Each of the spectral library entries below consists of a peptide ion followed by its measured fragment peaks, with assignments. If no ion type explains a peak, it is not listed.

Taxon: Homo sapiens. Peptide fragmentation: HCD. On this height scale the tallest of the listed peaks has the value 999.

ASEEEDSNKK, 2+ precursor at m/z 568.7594
533.241[999] [y9++]
849.399[909] [y7]
480.720[904] [y8-H2O++]
720.354[768] [y6]
591.312[526] [y5]
489.724[513] [y8++]
978.446[513] [y8]
270.110[464] [b3-H2O]
476.282[442] [y4]
159.077[370] [b2]
559.752[327] [p-H2O++]
131.082[290] [a2]
831.383[259] [y7-H2O]
217.083[246] [int SE]
129.103[232] [y1-H2O]
416.197[219] [y7-H2O++]
141.067[195] [b2-H2O]
960.418[179] [y8-H2O]
199.072[167] [int SE-H2O]
259.094[167] [int EE]
1065.468[166] [y9]
832.374[157] [y7-NH3]
189.088[155] [int SE-CO]
147.114[154] [y1]
241.083[152] [int EE-H2O]
425.203[148] [y7++]
524.235[146] [y9-H2O++]
702.345[73] [y6-H2O]
417.162[70] [b4]
275.208[67] [y2]
130.087[57] [y1-NH3]
389.252[52] [y3]
346.127[52] [int SEE]
372.224[48] [y3-NH3]
257.198[39] [y2-H2O]
288.119[39] [b3]
360.677[38] [y6++]
Match probability: 99%

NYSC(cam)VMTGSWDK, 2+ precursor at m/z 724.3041
250.118[999] [a2]
1170.492[488] [y10]
136.076[485] [Imm-Y]
278.113[398] [b2]
824.361[370] [y7]
693.321[231] [y6]
1083.459[205] [y9]
923.427[197] [y8]
592.274[171] [y5]
129.102[146] [y1-H2O]
261.087[145] [b2-NH3]
347.135[125] [b3-H2O]
147.113[113] [y1]
448.220[100] [y3]
262.139[96] [y2]
535.251[85] [y4]
365.145[81] [b3]
248.069[67] [int SC(cam)]
133.043[61] [Imm-C(cam)]
130.086[55] [y1-NH3]
260.105[38] [b2-H2O]
533.233[38] [y9-H2O++]
159.092[37] [Imm-W]
Match probability: 99%

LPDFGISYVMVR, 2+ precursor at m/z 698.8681
754.390[999] [y6]
213.087[657] [int PD]
924.496[597] [y8]
642.324[509] [y11++]
1186.591[509] [y10]
1071.562[478] [y9]
120.081[447] [Imm-F]
183.149[320] [a2]
326.171[281] [b3]
417.174[267] [int PDFG]
211.144[236] [b2]
867.474[224] [y7]
175.119[214] [y1]
360.154[211] [int PDF]
502.265[204] [a5]
667.357[182] [y5]
530.259[172] [b5]
185.092[159] [int PD-CO]
405.226[136] [y3]
504.297[118] [y4]
1283.642[114] [y11]
263.103[109] [int DF]
136.075[103] [Imm-Y]
235.107[93] [int DF-CO]
223.107[80] [int SY-CO]
318.180[78] [int FGI]
104.053[74] [Imm-M]
689.857[61] [p-H2O++]
320.122[58] [int DFG]
633.315[56] [y11-H2O++]
251.102[53] [int SY]
274.187[32] [y2]
Match probability: 99%

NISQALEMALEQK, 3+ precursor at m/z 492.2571
200.139[999] [a2]
588.334[814] [y5]
517.298[626] [y4]
386.203[589] [y3-H2O]
514.263[580] [b5]
258.144[454] [y2-NH3]
216.098[436] [int SQ]
719.375[421] [y6]
228.134[394] [b2]
287.135[314] [int SQA]
275.171[250] [y2]
497.238[245] [b5-NH3]
257.160[222] [y2-H2O]
129.102[202] [y1-H2O]
848.414[199] [y7]
157.133[176] [int AL-CO]
404.214[163] [y3]
243.134[155] [int LE]
147.113[151] [y1]
756.382[133] [b7]
185.129[96] [int AL]
425.214[92] [b4-H2O]
739.365[80] [b7-NH3]
443.225[80] [b4]
830.406[67] [y7-H2O]
240.097[65] [int EQ-H2O]
215.139[64] [int LE-CO]
314.173[61] [int ALE]
496.251[60] [b5-H2O]
258.109[56] [int EQ]
371.195[52] [int LEQ]
486.268[51] [a5]
400.216[49] [int ISQA]
610.324[49] [b6-NH3]
130.086[45] [y1-NH3]
297.156[43] [b3-H2O]
198.088[41] [int SQ-H2O]
Match probability: 99%

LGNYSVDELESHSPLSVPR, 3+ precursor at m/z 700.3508
826.417[999] [y15++]
668.410[806] [y6]
285.155[541] [b3]
782.898[521] [y14++]
755.446[465] [y7]
733.364[410] [y13++]
272.171[369] [y2]
979.541[359] [y9]
907.952[355] [y16++]
993.483[339] [y18++]
1108.567[316] [y10]
817.405[283] [y15-H2O++]
267.149[275] [b3-H2O]
420.224[261] [a4]
171.113[246] [b2]
892.498[242] [y8]
611.332[175] [y11++]
175.119[168] [y1]
201.123[91] [int LS]
725.363[90] [y13-NH3++ isotope]
724.862[83] [y13-NH3++]
458.267[82] [y4]
984.974[79] [y18-NH3++]
1221.654[78] [y11]
675.848[78] [y12++]
448.220[75] [b4]
518.228[73] [b5-NH3]
694.679[72] [p-NH3+++]
1465.732[71] [y13]
Match probability: 99%